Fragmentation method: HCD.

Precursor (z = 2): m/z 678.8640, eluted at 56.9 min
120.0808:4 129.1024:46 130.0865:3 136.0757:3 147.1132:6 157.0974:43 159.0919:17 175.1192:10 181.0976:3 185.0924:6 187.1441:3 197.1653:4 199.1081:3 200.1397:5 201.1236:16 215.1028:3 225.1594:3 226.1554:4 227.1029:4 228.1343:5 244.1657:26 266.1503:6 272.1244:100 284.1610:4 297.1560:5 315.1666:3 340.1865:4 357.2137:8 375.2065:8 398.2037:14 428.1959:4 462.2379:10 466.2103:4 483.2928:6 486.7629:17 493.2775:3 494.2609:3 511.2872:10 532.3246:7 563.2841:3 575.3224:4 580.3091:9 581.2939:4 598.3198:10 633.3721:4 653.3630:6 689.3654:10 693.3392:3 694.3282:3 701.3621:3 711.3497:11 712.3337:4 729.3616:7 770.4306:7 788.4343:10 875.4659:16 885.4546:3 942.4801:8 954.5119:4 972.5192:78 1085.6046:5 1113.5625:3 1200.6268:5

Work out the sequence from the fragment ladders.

For precursor m/z 678.8640 and charge 2+: neutral mass 1355.713 Da.

y ladder, starting at 19.018 for water plus a proton, read from the C-terminus:
y1 147.1132: +128.0954 = K
y2 244.1657: +97.0525 = P
y3 375.2065: +131.0408 = M
y4 462.2379: +87.0314 = S
y5 575.3224: +113.0845 = L/I
y6 689.3654: +114.0430 = N
y7 788.4343: +99.0689 = V
y8 875.4659: +87.0316 = S
y9 972.5192: +97.0533 = P
y10 1085.6046: +113.0854 = L/I
y11 1200.6268: +115.0222 = D
Remainder from the last y ion to MH+: 156.09 = tentatively R, or G + V, order unknown

Stepping through the b ions from the N-terminus, beginning from a proton (1.007):
b? 157.0974: +156.0901 = tentatively R, or G + V, order unknown
b? 272.1244: +115.0270 = D
b? 1113.5625: +841.4381 = a stretch that the mass alone does not identify
From the end of the b ladder to the whole peptide (MH+, less water): 225.15 = tentatively K + P, order unknown

Partial sequence: [156.0901 Da]DLPSVNLSMPK. L stands for leucine or isoleucine, which have the same mass.

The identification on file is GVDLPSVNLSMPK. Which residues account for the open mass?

GV weighs 156.090, for the gap of 156.0901.
Whole peptide: calculated 1355.712 Da, measured 1355.713.

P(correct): 99%
Marked peaks: 129.1024 -> a2, 130.0865 -> y1-NH3, 147.1132 -> y1, 157.0974 -> b2, 185.0924 -> internal PS, 200.1397 -> internal NL-CO, 201.1236 -> internal LS, 215.1028 -> internal VD, 226.1554 -> y2-H2O, 228.1343 -> internal NL, 244.1657 -> y2, 266.1503 -> internal PSV-H2O, 272.1244 -> b3, 284.1610 -> internal PSV, 297.1560 -> internal NLS-H2O, 315.1666 -> internal NLS, 375.2065 -> y3, 398.2037 -> internal PSVN, 462.2379 -> y4, 486.7629 -> y9(2+), 511.2872 -> internal PSVNL, 575.3224 -> y5, 598.3198 -> internal PSVNLS, 689.3654 -> y6, 770.4306 -> y7-H2O, 788.4343 -> y7, 875.4659 -> y8, 954.5119 -> y9-H2O, 972.5192 -> y9, 1085.6046 -> y10, 1113.5625 -> b11, 1200.6268 -> y11